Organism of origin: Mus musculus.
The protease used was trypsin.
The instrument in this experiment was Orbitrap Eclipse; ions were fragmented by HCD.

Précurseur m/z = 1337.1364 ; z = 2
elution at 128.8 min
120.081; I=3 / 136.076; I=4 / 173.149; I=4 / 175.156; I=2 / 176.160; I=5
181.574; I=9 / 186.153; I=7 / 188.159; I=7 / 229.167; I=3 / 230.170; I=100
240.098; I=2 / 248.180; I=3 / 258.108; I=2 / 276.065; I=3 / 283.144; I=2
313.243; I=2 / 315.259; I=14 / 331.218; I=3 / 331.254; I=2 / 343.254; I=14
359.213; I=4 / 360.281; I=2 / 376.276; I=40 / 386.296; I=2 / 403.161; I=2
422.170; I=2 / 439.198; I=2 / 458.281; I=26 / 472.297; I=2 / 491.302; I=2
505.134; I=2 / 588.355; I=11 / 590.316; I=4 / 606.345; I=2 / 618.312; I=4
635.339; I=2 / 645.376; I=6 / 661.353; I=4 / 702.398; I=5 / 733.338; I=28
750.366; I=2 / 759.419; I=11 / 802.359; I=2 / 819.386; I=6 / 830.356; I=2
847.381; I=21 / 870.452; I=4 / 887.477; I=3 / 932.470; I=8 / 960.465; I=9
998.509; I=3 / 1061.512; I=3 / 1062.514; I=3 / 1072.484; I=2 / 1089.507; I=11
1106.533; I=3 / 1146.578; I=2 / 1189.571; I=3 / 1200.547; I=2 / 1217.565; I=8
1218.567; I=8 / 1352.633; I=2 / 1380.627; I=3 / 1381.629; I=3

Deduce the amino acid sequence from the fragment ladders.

The precursor, m/z 1337.1364 with charge state 2+, has neutral mass 2672.258 Da.

Beginning at water plus a proton (19.018), read the y ions from the C-terminus:
y1 376.276: +357.258 = K(+229.16)
y2 491.302: +115.026 = D
y3 588.355: +97.053 = P
y4 645.376: +57.021 = G
y5 702.398: +57.022 = G
y6 759.419: +57.021 = G
y7 887.477: +128.058 = Q
y9 1146.578: +259.101 = a gap, perhaps C(+57.02) + V, or M + Q
From the final y ion to the full peptide (MH+): 1526.69 = an unresolved gap

b ions read from the N-terminal end; the starting point is a proton (1.007):
b1 343.254: +342.247 = L/I with the terminal +229.16
b2 458.281: +115.027 = D
b3 618.312: +160.031 = C(+57.02)
b4 733.338: +115.026 = D
b5 847.381: +114.043 = N
b6 960.465: +113.084 = L/I
b7 1089.507: +129.042 = E
b8 1217.565: +128.058 = Q
b9 1380.627: +163.062 = Y

Given the precursor mass, the b ion at 1380.627 and the y ion at 1146.578 break bonds that are 147.07 apart: F

What the steps support is [+229.1629]-LDC[+57.0215]DNLEQYF<259.101>QGGGPDK[+229.1629]; they leave the rest open. Leu and Ile weigh the same, so both are written L.

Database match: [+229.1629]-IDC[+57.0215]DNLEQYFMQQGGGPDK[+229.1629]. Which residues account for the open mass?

259.101: MQ, 259.099 by calculation
The whole peptide comes to 2672.262 Da, against 2672.258 measured.

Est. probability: 99%
Assigned peaks: y1 376.28, y2 491.30, y3 588.36, y4 645.38, y5 702.40, y6 759.42, y7 887.48, y9 1146.58, b1 343.25, b2 458.28, b3 618.31, b4 733.34, b5 847.38, b6 960.47, b7 1089.51, b8 1217.57, b9 1380.63, y7-NH3 870.45, y8-NH3 998.51, b5-NH3 830.36, b7-NH3 1072.48, b8-NH3 1200.55, a1 315.26, a3 590.32, a5 819.39, a6 932.47, a7 1061.51, a8 1189.57, a9 1352.63, internal-EQ-H2O 240.10, internal-EQ 258.11, internal-DC[+57.0215] 276.07, internal-QYF 439.20, internal-DC[+57.0215]DN 505.13, immonium F 120.08, immonium Y 136.08, intact tag 230.17, a7 M+1 1062.51, b8 M+1 1218.57, b9 M+1 1381.63